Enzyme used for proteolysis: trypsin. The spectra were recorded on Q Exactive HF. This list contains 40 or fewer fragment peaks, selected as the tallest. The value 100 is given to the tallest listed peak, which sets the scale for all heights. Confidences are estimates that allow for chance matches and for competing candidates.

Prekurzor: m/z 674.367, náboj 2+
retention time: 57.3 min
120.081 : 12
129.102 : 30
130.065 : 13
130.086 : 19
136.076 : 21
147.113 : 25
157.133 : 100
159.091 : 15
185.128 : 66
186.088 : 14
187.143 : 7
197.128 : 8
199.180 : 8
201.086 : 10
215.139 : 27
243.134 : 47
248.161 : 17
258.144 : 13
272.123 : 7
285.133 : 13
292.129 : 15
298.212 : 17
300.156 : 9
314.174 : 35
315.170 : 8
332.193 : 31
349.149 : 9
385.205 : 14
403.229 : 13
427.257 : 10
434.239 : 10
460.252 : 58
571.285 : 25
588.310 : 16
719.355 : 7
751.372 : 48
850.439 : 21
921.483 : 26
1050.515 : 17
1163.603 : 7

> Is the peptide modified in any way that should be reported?
No, none to report.

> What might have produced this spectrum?
AIIEAVYQGAGQK
Confidence: almost certain, 99%

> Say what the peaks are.
147.113 is y1, 332.193 is y3, 403.229 is y4, 460.252 is y5, 588.310 is y6, 751.372 is y7, 850.439 is y8, 921.483 is y9, 1050.515 is y10, 1163.603 is y11, 185.128 is b2, 298.212 is b3, 427.257 is b4, 129.102 is y1-H2O, 130.086 is y1-NH3, 258.144 is y2-NH3, 315.170 is y3-NH3, 571.285 is y6-NH3, 157.133 is a2, 186.088 is int QG, 201.086 is int EA, 215.139 is int IE-CO, 243.134 is int IE, 292.129 is int YQ, 300.156 is int EAV, 349.149 is int YQG, 136.076 is Y immonium

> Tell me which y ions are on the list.
y1, y3, y4, y5, y6, y7, y8, y9, y10 and y11.

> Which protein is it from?
Dipeptide ABC transporter, substrate-binding protein (dppA, B4EZ87, Proteus mirabilis), residues 321 to 333.

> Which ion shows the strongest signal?
The signal at m/z 157.133 corresponds to a2, namely the first 2 residues (AI), charge 1+, minus CO.